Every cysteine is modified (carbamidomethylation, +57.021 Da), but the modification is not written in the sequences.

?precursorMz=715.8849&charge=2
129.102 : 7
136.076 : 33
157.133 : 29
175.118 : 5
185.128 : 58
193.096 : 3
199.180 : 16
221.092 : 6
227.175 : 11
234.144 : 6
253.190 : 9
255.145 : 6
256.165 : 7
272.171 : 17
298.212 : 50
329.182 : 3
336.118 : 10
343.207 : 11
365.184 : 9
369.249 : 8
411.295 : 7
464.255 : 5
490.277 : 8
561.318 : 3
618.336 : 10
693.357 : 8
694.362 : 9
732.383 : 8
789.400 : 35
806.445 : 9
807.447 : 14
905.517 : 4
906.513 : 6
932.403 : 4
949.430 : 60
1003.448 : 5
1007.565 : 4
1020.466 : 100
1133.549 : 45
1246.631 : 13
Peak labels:
m/z 157.133: a2
m/z 175.118: y1
m/z 185.128: b2
m/z 199.180: internal-II-CO
m/z 227.175: internal-II
m/z 255.145: y2-NH3
m/z 272.171: y2
m/z 298.212: b3
m/z 343.207: y3
m/z 411.295: b4
m/z 490.277: y4
m/z 561.318: y5
m/z 618.336: y6
m/z 732.383: y7
m/z 789.400: y8
m/z 932.403: y9-NH3
m/z 949.430: y9
m/z 1003.448: y10-NH3
m/z 1020.466: y10
m/z 1133.549: y11
m/z 1246.631: y12
Rank 1: AIIIACGNGAFAPR (0.99)
Modifications: only the fixed ones | Molecular formula: C63H103N19O17S | Matched intensity: 76% | Backbone bonds with an ion: 12 of 13 | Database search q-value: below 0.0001 | Organism: Streptococcus mutans | Measured neutral mass: 1429.755 Da
Apparently also in the isolation window: YGDSTVLSAAVMSK, charge 2, m/z 714.85; its peaks: b2 221.092, y2 234.144, b3 336.118, y3 365.184, y4 464.255, y7 693.357, y8 806.445, y9 905.517

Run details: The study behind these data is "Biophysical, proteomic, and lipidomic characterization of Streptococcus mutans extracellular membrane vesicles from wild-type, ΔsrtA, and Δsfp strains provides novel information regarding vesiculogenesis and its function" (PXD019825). Taxon: Streptococcus mutans serotype C. Experimental condition: material: cytoplasmic membrane; medium: Terleckyj defined medium; genotype: wild type. Digestion enzyme: trypsin. Tandem mass spectra were obtained on Q Exactive HF.